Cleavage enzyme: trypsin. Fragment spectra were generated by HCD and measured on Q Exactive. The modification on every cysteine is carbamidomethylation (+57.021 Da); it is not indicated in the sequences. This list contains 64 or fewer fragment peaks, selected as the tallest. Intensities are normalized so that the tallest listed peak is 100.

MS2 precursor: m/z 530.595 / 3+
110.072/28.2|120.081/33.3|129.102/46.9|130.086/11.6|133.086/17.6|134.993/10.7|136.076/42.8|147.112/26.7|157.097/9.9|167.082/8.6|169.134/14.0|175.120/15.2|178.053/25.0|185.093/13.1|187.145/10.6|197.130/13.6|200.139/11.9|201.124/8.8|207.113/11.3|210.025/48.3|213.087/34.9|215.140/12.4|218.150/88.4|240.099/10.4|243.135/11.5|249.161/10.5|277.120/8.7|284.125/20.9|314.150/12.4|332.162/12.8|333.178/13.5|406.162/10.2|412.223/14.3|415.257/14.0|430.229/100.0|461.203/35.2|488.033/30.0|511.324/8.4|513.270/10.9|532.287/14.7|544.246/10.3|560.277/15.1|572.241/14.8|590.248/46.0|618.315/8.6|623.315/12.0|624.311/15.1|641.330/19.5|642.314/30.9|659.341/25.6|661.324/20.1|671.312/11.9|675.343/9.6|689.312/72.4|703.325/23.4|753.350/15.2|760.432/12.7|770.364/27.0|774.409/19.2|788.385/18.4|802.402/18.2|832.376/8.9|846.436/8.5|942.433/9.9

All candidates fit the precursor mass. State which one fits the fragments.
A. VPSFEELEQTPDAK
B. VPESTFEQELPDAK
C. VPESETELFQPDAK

Best fit: A
b and y ions matched to peaks: 10 for A, 6 for B and 5 for C.

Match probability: 0.99
What each peak is:
imm. F: 120.081
y1-H2O: 129.102
y1-NH3: 130.086
y1: 147.112
PS-CO internal: 157.097
PS-H2O internal: 167.082
a2: 169.134
PS internal: 185.093
b2: 197.130
y2-H2O: 200.139
y2-NH3: 201.124
PD internal: 213.087
EL-CO internal: 215.140
y2: 218.150
EL internal: 243.135
FE internal: 277.120
PDA internal: 284.125
PSF-H2O internal: 314.150
PSF internal: 332.162
y3: 333.178
FEE internal: 406.162
y4-H2O: 412.223
y4: 430.229
PSFE internal: 461.203
y5-H2O: 513.270
b5: 560.277
PSFEE internal: 590.248
y6-H2O: 641.330
y6-NH3: 642.314
y6: 659.341
a6: 661.324
b6-H2O: 671.312
b6: 689.312
y7-H2O: 770.364
a7: 774.409
y7: 788.385
b7: 802.402